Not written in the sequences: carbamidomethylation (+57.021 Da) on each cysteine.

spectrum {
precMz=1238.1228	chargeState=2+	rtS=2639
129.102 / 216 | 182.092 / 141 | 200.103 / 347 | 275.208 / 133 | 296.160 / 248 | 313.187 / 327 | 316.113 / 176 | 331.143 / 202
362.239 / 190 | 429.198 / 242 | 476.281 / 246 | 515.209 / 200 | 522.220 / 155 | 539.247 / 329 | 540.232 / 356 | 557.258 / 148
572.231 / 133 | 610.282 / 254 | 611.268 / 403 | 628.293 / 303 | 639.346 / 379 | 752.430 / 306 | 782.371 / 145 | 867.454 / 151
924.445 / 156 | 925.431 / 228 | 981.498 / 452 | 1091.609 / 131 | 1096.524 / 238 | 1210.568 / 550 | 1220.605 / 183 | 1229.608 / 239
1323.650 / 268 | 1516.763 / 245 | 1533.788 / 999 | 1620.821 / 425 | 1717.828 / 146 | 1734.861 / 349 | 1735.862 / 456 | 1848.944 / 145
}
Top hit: QAIEDALNSPLLNDNDIYNSKK
Confidence in the match: 99%
Mods: none
Molecular formula: C106H171N29O39
Theoretical neutral mass: 2474.2289 Da
Error: +0.9 ppm
Intensity explained: 88%
Bond coverage: 17 of 21
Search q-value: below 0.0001
Source protein: Cell division protein FtsZ (ftsZ, A0A1P8JI24)
Residues: 244-265
Organism: Prevotella intermedia
Neutral mass: 2474.231 Da
Peak identities: 275.208 -> y2, 362.239 -> y3, 476.281 -> y4, 639.346 -> y5, 752.430 -> y6, 867.454 -> y7, 981.498 -> y8, 1096.524 -> y9, 1210.568 -> y10, 1323.650 -> y11, 1533.788 -> y13, 1620.821 -> y14, 1734.861 -> y15, 200.103 -> b2, 313.187 -> b3, 557.258 -> b5, 628.293 -> b6, 129.102 -> y1-H2O, 1516.763 -> y13-NH3, 1717.828 -> y15-NH3, 182.092 -> b2-H2O, 296.160 -> b3-NH3, 539.247 -> b5-H2O, 540.232 -> b5-NH3, 610.282 -> b6-H2O, 611.268 -> b6-NH3, 924.445 -> b9-H2O, 925.431 -> b9-NH3, 1229.608 -> prec-NH3++, 316.113 -> int(EDA), 429.198 -> int(AIED), 1735.862 -> y15 isotope

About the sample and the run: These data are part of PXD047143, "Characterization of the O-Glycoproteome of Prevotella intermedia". The sample analysed here came from Prevotella intermedia ATCC 25611 = DSM 20706. The sample: strain: ATCC 25611. Enzyme: trypsin. Mass spectrometer: Orbitrap Fusion Lumos.